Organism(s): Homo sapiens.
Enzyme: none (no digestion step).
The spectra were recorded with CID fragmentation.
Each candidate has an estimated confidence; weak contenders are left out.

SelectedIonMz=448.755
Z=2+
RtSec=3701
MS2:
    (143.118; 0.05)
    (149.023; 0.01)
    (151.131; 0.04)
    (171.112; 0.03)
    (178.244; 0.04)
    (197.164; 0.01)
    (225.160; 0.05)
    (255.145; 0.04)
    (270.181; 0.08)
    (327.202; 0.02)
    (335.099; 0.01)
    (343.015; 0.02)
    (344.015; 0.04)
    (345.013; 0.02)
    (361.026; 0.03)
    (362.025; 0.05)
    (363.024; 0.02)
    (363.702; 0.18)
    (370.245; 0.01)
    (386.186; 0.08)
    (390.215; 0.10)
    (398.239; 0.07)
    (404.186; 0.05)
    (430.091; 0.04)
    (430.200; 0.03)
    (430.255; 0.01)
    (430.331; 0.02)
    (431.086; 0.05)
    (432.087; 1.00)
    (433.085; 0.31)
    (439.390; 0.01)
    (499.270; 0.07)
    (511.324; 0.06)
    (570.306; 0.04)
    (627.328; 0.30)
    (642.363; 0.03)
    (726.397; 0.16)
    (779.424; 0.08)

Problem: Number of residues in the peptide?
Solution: Residues: 9.

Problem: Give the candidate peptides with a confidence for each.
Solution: GLVGALMHV (99%)

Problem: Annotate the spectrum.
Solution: 143.12 is a2, 171.11 is b2, 255.15 is y2, 270.18 is b3, 327.20 is b4, 363.70 is y7²⁺, 370.25 is a5, 386.19 is y3, 390.22 is b8²⁺, 398.24 is b5, 499.27 is y4, 511.32 is b6, 570.31 is y5, 627.33 is y6, 642.36 is b7, 726.40 is y7, 779.42 is b8

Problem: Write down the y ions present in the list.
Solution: y2, y3, y4, y5, y6 and y7.